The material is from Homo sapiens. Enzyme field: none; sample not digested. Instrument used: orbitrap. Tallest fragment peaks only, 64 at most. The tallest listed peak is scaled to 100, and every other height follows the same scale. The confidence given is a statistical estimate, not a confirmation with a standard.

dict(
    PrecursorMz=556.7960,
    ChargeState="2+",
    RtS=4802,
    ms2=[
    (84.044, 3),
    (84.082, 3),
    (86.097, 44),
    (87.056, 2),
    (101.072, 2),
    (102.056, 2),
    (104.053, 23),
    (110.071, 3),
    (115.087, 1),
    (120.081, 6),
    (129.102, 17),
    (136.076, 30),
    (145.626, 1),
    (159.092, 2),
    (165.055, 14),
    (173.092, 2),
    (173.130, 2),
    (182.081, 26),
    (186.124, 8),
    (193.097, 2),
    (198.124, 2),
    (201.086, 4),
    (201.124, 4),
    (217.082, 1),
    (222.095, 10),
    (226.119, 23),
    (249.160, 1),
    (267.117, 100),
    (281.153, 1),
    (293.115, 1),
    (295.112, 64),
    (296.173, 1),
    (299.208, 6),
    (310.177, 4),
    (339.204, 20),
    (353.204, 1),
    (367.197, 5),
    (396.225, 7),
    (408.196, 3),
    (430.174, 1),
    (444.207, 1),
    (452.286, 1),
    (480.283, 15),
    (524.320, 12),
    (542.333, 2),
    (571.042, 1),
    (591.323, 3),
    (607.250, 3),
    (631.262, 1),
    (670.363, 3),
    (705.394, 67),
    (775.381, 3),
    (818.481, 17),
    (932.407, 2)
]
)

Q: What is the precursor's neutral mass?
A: The calculation (m/z − 1.00728) × 2 returns 1111.577 Da.

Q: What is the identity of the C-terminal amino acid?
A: Tyrosine (Y)

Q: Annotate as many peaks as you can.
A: {"a2": 267.117, "y6": 705.394, "b2": 295.112, "Imm-L/I": 86.097, "Imm-Y": 136.076, "y1": 182.081, "int(PQ)": 226.119, "Imm-M": 104.053, "int(IPQ)": 339.204, "y7": 818.481, "y4": 480.283, "int(PQLGK)": 524.320, "int(GK)": 186.124, "int(PQLG)": 396.225, "int(LGK)": 299.208, "y3": 367.197, "y2": 310.177, "b3": 408.196, "Imm-K-NH3": 84.082, "Imm-Q-NH3": 84.044, "Imm-Q": 101.072, "int(PQ-CO)": 198.124, "int(IPQL)": 452.286, "y6^2+": 353.204}

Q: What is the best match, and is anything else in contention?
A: MYIPQLGKY
Reliability: secure
Not ruled out: none in contention